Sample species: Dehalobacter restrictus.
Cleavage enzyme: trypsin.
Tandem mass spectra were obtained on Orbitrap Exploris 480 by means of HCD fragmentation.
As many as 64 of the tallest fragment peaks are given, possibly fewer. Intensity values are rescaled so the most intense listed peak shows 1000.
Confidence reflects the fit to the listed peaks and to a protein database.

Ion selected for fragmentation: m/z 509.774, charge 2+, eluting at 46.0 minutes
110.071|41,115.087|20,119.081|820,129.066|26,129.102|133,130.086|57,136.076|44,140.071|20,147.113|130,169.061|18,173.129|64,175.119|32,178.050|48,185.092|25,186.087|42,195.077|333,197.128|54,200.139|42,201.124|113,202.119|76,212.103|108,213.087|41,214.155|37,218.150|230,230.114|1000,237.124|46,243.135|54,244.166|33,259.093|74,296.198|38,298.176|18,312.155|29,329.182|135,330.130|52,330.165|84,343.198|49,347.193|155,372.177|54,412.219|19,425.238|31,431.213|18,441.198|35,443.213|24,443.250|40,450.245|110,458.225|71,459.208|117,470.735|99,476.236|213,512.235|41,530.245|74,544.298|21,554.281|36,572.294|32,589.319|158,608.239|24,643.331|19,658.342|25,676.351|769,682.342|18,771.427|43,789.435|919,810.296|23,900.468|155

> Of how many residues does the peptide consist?
9 residues long.

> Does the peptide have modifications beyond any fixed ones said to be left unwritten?
No, none.

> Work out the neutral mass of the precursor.
1017.533 Da, where the mass equals 2 times (m/z − 1.00728).

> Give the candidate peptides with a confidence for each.
TQISLEEAK 99%

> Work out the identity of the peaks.
230.114 = b2, 789.435 = y7, 676.351 = y6, 218.150 = y2, 476.236 = y4, 589.319 = y5, 900.468 = y8-NH3, 347.193 = y3, 329.182 = y3-H2O, 129.102 = y1-H2O, 147.113 = y1, 459.208 = y4-NH3, 201.124 = y2-NH3, 450.245 = y8-H2O^2+, 212.103 = b2-H2O, 330.165 = y3-NH3, 202.119 = a2, 259.093 = internal-EE, 458.225 = y4-H2O, 130.086 = y1-NH3, 372.177 = internal-LEE, 243.135 = internal-LE, 330.130 = internal-EEA, 343.198 = b3, 771.427 = y7-H2O, 200.139 = y2-H2O, 213.087 = b2-NH3, 443.250 = internal-ISLE, 572.294 = y5-NH3, 658.342 = y6-H2O, 443.213 = internal-LEEA, 412.219 = b4-H2O

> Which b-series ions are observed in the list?
b2 and b3.

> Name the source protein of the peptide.
Transcription termination/antitermination protein NusA (nusA, A0A857DFZ6), residues 73 to 81.